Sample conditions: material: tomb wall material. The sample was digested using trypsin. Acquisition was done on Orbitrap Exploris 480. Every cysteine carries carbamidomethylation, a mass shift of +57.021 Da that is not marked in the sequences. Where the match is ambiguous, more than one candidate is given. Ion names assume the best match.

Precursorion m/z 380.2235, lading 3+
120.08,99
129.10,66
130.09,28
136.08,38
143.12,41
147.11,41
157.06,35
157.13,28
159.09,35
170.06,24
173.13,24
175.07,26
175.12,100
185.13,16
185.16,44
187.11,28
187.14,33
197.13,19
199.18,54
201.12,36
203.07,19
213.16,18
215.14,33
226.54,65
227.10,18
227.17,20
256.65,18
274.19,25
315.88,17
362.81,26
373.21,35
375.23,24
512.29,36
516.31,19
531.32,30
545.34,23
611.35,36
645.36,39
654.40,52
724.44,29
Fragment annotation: 175.07 (a2); 175.12 (y1); 203.07 (b2); 256.65 (y4^2+); 274.19 (y2); 375.23 (y3); 512.29 (y4); 611.35 (y5); 724.44 (y6)
Sequence: SDVLIVHTVR
Confidence: 99%
Could also be: n/a
Modified residues: none
Molecular formula: C50H87N15O15
Calculated mass: 1137.6506 Da
Explained intensity: 22%
Bonds covered: 7 of 9
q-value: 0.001
Precursor neutral mass: 1137.649 Da